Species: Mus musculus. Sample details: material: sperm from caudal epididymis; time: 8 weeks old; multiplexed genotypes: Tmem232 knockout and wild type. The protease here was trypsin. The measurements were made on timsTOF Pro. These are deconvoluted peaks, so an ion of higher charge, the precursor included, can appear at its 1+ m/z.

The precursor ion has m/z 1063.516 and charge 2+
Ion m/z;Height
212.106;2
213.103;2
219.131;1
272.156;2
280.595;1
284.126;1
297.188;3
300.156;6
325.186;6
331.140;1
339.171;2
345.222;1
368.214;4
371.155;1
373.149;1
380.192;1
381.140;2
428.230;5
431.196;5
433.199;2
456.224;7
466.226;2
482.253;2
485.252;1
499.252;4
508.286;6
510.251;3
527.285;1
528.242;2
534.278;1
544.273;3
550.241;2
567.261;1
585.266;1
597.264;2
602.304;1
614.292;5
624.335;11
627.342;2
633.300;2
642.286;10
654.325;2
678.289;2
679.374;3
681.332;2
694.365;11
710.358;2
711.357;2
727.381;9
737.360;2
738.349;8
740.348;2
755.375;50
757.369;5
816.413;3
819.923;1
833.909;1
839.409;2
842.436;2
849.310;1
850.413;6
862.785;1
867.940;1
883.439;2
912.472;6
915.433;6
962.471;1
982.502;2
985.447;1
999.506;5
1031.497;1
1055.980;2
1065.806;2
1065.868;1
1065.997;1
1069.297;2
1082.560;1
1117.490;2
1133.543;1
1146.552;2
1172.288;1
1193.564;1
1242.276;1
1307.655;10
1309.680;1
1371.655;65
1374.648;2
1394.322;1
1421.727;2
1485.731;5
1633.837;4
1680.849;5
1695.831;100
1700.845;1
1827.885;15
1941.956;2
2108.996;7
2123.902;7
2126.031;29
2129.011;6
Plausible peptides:
1. GEIMPNIPQM(+15.99)SAFWYAVR, probability 0.99
PTMs: oxidation on M10; Molecular formula: C97H144N24O26S2; Theoretical neutral mass: 2125.0125 Da; Share of listed intensity explained: 65%; From protein: Maltose/maltodextrin-binding periplasmic protein (malE, P0AEX9); Protein positions: 353-370; Measured neutral mass: 2125.017 Da
Peaks accounted for:
* 272.156 = a3
* 300.156 = b3
* 325.186 = internal PNI
* 345.222 = y3
* 431.196 = b4
* 456.224 = internal IMPN
* 508.286 = y4
* 528.242 = b5
* 614.292 = a6
* 642.286 = b6
* 678.289 = internal PQM(+15.99)SAF
* 694.365 = y5
* 727.381 = a7
* 737.360 = b7-H2O
* 738.349 = b7-NH3
* 755.375 = b7
* 839.409 = y14-H2O++
* 912.472 = y7
* 962.471 = b9-H2O
* 999.506 = y8
* 1146.552 = y9
* 1307.655 = y11-CH4SO
* 1371.655 = y11
* 1695.831 = y14
* 2126.031 = precursor